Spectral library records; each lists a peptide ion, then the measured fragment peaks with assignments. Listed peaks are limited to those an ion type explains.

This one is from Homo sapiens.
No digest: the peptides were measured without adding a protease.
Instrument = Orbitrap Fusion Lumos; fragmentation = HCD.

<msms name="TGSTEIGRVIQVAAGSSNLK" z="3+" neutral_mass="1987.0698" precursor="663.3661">
<mz_values>129.102 131.081 159.076 228.097 246.108 329.145 451.240 458.188 562.807 571.812 605.325 676.363 700.405 747.399 756.946 757.448 812.958 821.467 846.466 871.993 901.477 915.508 916.009 944.021 974.528 1014.557 1142.616</mz_values>
<intensity_values>27 12 38 14 14 15 13 12 22 48 76 100 71 100 53 55 13 50 46 45 27 29 39 13 26 46 38</intensity_values>
<ann>"y1-H2O" "a2" "b2" "b3-H2O" "b3" "b4-H2O" "b9++" "b5-H2O" "b11-H2O++" "b11++" "y6" "y7" "y14++" "y8" "y15++" "y15++ M+1" "y16-NH3++" "y16++" "y9" "y17++" "b9" "y18++" "y18++ M+1" "y19++" "y10" "b10" "b11"</ann>
</msms>
Confidence: 99%

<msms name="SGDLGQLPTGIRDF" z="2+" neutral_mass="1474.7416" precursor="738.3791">
<mz_values>120.081 211.145 260.087 299.171 345.177 373.171 412.183 430.193 437.214 540.241 541.223 558.252 607.320 640.341 643.340 653.327 654.309 671.335 708.368 787.409 788.394 805.420 918.504 1046.563 1086.552 1103.584 1216.669</mz_values>
<intensity_values>4 2 26 5 5 6 3 5 6 6 4 9 4 3 2 4 3 7 3 3 3 100 28 9 4 30 2</intensity_values>
<ann>"imm F" "internal LP" "b3" "internal LGQ" "a4" "b4" "b5-H2O" "b5" "y3" "b6-H2O" "b6-NH3" "b6" "y5" "internal PTGIRD" "a7" "b7-H2O" "b7-NH3" "b7" "y6" "y7-H2O" "y7-NH3" "y7" "y8" "y9" "y10-NH3" "y10" "y11"</ann>
</msms>
Confidence: 99%

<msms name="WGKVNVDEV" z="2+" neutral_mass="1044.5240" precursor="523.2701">
<mz_values>118.086 159.092 217.082 229.118 245.077 247.129 344.145 355.177 372.203 391.695 400.206 454.244 456.217 471.271 514.756 568.288 585.315 667.358 782.383 799.409 859.453 911.425 928.451</mz_values>
<intensity_values>49 67 19 100 52 12 15 21 12 78 15 16 46 23 31 33 22 24 23 60 55 16 47</intensity_values>
<ann>"y1" "imm W" "internal DE-CO" "y2-H2O" "internal DE" "y2" "y3-H2O" "b3-NH3" "b3" "b7-NH3++" "b7++" "b4-NH3" "b8-NH3++" "b4" "precursor-NH3++" "b5-NH3" "b5" "b6-NH3" "b7-NH3" "b7" "y8" "b8-NH3" "b8"</ann>
</msms>
Confidence: 99%

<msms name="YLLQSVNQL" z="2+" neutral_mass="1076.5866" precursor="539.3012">
<mz_values>132.102 136.076 187.108 199.181 227.175 242.150 243.109 243.134 249.160 260.160 277.155 357.176 374.204 390.238 518.297 587.317 605.330 670.353 686.388</mz_values>
<intensity_values>34 68 51 27 20 54 30 39 100 14 90 30 15 17 16 13 21 17 12</intensity_values>
<ann>"y1" "imm Y" "internal SV" "internal LL-CO" "internal LL" "y2-H2O" "internal NQ" "y2-NH3" "a2" "y2" "b2" "y3-NH3" "y3" "b3" "b4" "b5-H2O" "b5" "y6-H2O" "b6-H2O"</ann>
</msms>
Confidence: 99%

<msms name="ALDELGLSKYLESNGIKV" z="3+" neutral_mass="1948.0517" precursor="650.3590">
<mz_values>136.075 157.134 185.128 215.139 217.082 243.134 245.076 246.181 249.159 277.155 300.155 358.160 429.199 575.826 617.359 695.388 704.395 704.900 746.404 825.455 859.489 882.972 1022.553</mz_values>
<intensity_values>30 94 37 18 13 42 21 40 20 75 22 17 14 14 19 14 39 51 26 24 20 100 25</intensity_values>
<ann>"imm Y" "a2" "b2" "internal EL-CO" "internal ES" "internal EL" "internal DE" "y2" "internal YL-CO" "internal YL" "b3" "internal LDE" "b4" "y10++" "y6" "y13-H2O++" "y13++" "y13++ M+1" "y7" "y15++" "y8" "y16++" "y9"</ann>
</msms>
Confidence: 99%

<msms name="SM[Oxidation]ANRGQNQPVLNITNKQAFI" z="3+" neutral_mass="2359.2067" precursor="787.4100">
<mz_values>120.081 132.102 169.134 197.129 228.134 235.075 279.170 424.255 438.192 493.709 502.223 550.749 600.283 606.361 720.405 761.335 821.453 875.378 934.540 939.439 975.439 1003.437 1006.010 1030.572 1041.530 1048.579 1161.663 1199.557 1312.642 1357.785</mz_values>
<intensity_values>69 14 22 14 14 11 40 15 18 29 61 25 23 10 10 20 34 32 12 24 14 100 16 11 41 26 24 22 14 16</intensity_values>
<ann>"imm F" "y1" "internal PV-CO" "internal PV" "internal LN" "b2" "y2" "internal PVLN" "b8++" "b9-NH3++" "b9++" "b10++" "b11++" "y5" "y6" "b7" "y7" "b8" "y8" "b9-CH4SO" "a9" "b9" "b18++" "y9-H2O" "b19++" "y9" "y10" "b11" "b12" "y12"</ann>
</msms>
Confidence: 99%